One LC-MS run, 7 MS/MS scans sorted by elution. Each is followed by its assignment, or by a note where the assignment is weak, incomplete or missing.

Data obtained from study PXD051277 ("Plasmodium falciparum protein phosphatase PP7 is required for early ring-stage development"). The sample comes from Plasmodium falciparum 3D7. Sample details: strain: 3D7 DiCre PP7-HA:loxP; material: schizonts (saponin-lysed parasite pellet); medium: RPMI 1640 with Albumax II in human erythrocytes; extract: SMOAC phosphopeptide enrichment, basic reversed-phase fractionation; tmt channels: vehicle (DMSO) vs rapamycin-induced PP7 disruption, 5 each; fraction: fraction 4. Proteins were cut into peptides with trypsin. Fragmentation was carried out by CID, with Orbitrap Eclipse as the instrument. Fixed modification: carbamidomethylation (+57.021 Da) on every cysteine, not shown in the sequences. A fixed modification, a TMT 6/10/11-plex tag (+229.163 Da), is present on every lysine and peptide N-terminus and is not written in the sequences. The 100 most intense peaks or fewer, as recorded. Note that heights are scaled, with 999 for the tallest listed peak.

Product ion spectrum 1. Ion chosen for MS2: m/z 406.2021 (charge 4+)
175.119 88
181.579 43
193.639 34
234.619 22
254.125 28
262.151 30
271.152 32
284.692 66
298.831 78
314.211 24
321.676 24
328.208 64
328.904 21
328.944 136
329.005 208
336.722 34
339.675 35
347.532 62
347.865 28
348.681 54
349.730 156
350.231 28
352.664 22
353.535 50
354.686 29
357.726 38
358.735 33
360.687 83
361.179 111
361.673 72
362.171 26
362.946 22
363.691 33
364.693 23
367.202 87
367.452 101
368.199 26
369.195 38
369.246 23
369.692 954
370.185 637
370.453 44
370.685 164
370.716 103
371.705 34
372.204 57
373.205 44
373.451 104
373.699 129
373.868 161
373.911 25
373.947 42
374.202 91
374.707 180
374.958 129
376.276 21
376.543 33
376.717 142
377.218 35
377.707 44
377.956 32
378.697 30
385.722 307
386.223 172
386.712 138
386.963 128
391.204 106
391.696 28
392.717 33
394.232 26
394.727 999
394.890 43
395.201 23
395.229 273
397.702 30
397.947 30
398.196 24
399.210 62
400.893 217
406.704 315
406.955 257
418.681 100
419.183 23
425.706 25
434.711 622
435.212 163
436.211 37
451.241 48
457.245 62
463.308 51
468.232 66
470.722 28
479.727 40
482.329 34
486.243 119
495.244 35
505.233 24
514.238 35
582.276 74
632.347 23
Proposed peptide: no confident match

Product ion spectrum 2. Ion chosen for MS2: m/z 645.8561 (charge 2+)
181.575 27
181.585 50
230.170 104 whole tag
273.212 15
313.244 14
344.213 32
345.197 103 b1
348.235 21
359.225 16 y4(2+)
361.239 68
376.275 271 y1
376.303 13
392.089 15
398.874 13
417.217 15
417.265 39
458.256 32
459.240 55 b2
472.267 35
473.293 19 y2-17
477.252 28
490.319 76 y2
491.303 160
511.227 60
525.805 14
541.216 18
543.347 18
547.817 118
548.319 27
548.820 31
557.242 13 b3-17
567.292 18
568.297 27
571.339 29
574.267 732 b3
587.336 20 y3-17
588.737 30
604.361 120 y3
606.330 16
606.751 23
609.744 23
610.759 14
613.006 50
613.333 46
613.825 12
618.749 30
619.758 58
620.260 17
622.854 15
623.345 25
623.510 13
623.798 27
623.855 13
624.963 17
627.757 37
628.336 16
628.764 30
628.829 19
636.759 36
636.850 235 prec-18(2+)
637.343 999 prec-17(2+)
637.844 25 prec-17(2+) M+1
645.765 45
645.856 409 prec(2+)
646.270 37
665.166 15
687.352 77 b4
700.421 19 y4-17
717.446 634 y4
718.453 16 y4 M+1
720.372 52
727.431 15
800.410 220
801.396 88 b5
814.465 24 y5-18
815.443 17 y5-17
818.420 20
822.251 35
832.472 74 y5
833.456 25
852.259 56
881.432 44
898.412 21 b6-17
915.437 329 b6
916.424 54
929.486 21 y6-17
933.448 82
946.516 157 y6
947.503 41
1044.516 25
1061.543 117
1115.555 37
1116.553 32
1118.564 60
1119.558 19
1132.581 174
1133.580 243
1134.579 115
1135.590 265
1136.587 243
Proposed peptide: DNDINNK
Confidence: 0.80

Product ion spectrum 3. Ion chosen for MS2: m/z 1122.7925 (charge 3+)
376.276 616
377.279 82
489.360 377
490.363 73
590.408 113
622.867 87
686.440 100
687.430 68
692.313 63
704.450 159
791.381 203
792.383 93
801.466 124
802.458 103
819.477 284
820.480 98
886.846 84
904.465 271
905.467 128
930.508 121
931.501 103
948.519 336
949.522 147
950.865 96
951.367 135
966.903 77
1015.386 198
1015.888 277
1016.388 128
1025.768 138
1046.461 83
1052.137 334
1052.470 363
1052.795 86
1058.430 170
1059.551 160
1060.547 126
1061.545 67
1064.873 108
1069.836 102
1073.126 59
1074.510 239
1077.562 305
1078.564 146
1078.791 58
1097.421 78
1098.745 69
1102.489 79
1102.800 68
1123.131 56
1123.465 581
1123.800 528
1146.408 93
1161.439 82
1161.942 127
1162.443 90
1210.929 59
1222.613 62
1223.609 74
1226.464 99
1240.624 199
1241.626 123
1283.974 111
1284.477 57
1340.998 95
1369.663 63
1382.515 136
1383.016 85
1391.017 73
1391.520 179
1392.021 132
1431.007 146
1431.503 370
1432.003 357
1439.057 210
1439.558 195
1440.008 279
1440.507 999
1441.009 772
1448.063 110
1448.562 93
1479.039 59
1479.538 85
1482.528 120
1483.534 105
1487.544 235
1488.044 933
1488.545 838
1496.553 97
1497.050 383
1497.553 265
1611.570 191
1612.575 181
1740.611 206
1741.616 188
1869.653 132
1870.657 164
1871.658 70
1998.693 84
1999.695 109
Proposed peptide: unidentified

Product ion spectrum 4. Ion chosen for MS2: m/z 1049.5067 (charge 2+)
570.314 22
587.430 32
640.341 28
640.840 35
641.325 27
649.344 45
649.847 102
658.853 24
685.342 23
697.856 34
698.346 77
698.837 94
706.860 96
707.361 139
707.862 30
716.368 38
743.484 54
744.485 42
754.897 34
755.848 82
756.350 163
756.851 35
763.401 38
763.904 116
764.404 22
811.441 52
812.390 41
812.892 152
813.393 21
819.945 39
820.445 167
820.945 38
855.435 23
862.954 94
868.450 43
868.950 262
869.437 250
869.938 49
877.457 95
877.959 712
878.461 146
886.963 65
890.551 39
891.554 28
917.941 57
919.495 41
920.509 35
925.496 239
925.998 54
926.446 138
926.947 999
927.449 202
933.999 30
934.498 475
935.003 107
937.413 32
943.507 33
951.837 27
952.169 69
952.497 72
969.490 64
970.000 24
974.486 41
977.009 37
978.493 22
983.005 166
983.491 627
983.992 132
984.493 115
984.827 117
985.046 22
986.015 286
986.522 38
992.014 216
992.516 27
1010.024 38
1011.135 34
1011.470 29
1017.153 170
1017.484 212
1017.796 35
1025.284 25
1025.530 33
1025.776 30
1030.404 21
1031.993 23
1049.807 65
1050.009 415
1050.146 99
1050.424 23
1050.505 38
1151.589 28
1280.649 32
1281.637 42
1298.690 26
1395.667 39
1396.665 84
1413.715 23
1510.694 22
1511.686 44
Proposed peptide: unknown

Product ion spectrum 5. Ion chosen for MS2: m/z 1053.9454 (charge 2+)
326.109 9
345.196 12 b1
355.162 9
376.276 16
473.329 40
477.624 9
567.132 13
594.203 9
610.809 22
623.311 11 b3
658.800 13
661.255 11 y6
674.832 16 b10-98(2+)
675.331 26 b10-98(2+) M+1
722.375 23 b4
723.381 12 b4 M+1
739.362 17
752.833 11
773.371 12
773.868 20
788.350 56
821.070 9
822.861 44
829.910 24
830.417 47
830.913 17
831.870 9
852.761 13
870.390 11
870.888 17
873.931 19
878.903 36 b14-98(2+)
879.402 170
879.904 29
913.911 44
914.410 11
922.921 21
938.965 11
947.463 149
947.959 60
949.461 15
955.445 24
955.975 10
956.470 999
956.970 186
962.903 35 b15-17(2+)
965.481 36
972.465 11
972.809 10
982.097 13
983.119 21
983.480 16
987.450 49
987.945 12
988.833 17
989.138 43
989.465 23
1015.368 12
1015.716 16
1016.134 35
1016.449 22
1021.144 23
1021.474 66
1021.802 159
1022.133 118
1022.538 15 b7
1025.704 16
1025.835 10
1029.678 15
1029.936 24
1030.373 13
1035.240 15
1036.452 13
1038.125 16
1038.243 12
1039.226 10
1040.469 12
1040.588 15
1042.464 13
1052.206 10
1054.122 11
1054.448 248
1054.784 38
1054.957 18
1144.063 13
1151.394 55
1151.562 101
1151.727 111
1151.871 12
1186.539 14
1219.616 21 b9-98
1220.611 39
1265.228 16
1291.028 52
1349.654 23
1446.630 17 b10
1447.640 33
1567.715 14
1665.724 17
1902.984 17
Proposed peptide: DMFVSRGNT[+79.9663]EGAS[+79.9663]ISF
Confidence: 0.35
Alternative assignments: DMFVS[+79.9663]RGNTEGAS[+79.9663]ISF (0.35); DMFVSRGNT[+79.9663]EGASIS[+79.9663]F (0.05); DMFVS[+79.9663]RGNTEGASIS[+79.9663]F (0.05)
Too few site-determining ions to place the modification firmly.

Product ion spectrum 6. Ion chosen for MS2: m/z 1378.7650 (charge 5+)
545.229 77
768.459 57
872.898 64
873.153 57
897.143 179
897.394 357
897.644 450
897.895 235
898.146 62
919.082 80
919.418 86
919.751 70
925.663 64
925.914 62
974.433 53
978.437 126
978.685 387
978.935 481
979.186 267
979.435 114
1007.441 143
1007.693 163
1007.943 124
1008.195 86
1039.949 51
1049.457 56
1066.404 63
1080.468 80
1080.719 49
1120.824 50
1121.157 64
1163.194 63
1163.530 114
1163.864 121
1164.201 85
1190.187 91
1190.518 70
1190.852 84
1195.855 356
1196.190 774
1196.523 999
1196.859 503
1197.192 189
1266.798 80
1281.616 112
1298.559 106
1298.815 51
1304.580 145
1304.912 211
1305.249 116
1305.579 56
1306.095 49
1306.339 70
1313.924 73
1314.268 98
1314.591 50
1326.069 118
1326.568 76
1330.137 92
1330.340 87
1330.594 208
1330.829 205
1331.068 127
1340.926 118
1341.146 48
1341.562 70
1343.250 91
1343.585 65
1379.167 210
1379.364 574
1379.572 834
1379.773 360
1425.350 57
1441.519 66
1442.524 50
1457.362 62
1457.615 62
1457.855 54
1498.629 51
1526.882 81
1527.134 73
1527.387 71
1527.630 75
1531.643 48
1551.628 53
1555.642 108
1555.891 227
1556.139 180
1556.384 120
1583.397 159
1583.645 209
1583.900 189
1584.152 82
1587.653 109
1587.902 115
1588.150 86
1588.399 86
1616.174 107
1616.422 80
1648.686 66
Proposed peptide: no reliable match

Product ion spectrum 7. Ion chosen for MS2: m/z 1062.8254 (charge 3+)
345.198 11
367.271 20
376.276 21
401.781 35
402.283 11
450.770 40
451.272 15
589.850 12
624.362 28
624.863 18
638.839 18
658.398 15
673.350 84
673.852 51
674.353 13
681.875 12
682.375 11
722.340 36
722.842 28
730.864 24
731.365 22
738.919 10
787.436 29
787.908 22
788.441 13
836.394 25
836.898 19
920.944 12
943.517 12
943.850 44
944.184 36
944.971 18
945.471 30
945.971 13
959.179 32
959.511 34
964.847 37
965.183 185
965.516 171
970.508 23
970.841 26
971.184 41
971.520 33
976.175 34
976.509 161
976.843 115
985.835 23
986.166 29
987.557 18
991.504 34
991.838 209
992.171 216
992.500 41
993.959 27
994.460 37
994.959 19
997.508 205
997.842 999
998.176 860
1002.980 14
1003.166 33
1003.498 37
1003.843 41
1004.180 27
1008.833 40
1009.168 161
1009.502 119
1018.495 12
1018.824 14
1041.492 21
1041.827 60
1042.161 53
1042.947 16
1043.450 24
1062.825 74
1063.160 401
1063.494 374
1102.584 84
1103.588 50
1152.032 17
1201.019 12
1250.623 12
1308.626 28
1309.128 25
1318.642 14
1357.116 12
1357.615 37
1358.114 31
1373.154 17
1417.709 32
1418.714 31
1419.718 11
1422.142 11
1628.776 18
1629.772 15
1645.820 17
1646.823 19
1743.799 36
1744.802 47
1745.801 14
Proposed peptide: unidentified